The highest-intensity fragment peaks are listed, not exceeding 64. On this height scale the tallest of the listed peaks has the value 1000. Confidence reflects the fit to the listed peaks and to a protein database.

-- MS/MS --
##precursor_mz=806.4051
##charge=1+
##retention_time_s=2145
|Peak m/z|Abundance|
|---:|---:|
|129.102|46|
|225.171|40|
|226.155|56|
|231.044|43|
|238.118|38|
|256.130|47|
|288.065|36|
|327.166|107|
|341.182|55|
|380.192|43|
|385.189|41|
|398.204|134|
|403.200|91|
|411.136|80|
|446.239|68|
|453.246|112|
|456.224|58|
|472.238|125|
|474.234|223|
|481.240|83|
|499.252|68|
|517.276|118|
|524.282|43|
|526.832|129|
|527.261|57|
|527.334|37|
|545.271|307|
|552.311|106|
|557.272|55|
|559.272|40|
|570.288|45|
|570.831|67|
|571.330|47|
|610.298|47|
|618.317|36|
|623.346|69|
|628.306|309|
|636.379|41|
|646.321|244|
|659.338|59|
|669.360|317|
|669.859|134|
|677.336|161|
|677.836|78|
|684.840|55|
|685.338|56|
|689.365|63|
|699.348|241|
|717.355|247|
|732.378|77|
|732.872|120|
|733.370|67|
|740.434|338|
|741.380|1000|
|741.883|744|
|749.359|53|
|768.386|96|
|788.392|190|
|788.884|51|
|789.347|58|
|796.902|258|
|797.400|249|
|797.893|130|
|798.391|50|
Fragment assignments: {"y8": 659.34, "b4": 403.20, "b5 +A": 474.23, "b6 +A": 545.27, "b7 +T": 646.32, "b8 +A": 717.36, "b4-H2O": 385.19, "b5-H2O": 456.22, "b6-H2O": 527.26, "b7-H2O": 628.31, "b8-H2O": 699.35, "a5": 446.24, "a6": 517.28, "a8": 689.37, "p-H2O": 788.39, "int. PSA-H2O": 238.12, "int. PSA": 256.13, "int. PSAA": 327.17, "int. PSAAA": 398.20, "int. PSAAAT": 499.25}
Matches: {"FPSAAATAA": 0.99}
Elemental formula: C36H55N9O12; Calculated monoisotopic mass: 805.3970 Da; Precursor error: +1.0 ppm; Backbone bonds with an ion: 6 of 8; Protein: mRNA decay activator protein ZFP36L1 (ZFP36L1, Q07352); Organism: Homo sapiens; Neutral mass: 805.398 Da; Stretches of unproven order: P2-A4

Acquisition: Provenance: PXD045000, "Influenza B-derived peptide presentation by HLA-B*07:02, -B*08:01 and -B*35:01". The sample was prepared from Homo sapiens. Experimental condition: strain: C1R.B*07:02; material: B-lymphoblastoid cells; genotype: transfected with HLA-B*07:02; treatment: uninfected; extract: HLA class I peptides immunopurified with W6/32 antibody; fraction: pool 8. Digestion enzyme: none used. Acquisition instrument: Q Exactive.